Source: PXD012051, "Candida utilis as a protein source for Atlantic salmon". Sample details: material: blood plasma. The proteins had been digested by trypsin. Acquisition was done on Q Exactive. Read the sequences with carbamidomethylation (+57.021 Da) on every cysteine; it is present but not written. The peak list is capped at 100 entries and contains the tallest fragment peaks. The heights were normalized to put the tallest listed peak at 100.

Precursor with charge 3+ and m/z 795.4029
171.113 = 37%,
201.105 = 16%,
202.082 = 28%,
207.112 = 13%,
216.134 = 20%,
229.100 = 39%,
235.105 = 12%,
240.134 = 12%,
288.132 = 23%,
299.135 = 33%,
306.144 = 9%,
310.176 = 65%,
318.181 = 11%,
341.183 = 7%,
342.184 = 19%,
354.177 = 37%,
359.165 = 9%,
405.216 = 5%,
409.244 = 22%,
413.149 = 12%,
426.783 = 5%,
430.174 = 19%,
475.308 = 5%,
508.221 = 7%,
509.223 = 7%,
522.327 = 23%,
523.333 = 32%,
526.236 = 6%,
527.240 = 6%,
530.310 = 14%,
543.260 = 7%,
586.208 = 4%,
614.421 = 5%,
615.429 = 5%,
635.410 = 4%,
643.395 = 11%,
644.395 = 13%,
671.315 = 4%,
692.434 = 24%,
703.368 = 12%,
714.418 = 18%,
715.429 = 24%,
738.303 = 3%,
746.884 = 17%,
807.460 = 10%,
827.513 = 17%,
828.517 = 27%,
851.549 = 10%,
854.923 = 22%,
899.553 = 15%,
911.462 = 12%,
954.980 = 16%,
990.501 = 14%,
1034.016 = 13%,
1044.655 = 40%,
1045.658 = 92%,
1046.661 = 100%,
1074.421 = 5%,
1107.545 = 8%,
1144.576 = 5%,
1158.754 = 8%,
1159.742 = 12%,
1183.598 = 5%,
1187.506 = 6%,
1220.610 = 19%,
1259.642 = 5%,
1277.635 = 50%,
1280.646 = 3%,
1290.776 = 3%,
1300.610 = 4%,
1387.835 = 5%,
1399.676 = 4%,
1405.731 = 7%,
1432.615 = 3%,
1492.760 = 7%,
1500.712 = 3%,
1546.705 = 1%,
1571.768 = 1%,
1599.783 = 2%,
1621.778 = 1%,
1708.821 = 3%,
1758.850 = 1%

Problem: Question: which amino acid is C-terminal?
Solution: K (lysine).

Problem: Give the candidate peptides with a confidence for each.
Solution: VAFSASLSESKGPNSDDGILVYK (99%)

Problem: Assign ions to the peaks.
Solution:
171.113,b2
288.132,internal AFS-H2O
306.144,internal AFS
310.176,y2
318.181,b3
405.216,b4
409.244,y3
522.327,y4
586.208,internal PNSDDG
635.410,y5
692.434,y6
703.368,y13++
746.884,y14++
807.460,y7
854.923,y16++
911.462,y17++
954.980,y18++
990.501,y19++
1034.016,y20++
1107.545,y21++
1220.610,y11
1277.635,y12
1405.731,y13
1492.760,y14
1708.821,y16
Further peaks fit a co-eluting peptide: SNPMLPPHVVLAIAK [z=2] - b2 202.082, b3 299.135, b4 430.174, b5 543.260, y6 614.421, y10 1044.655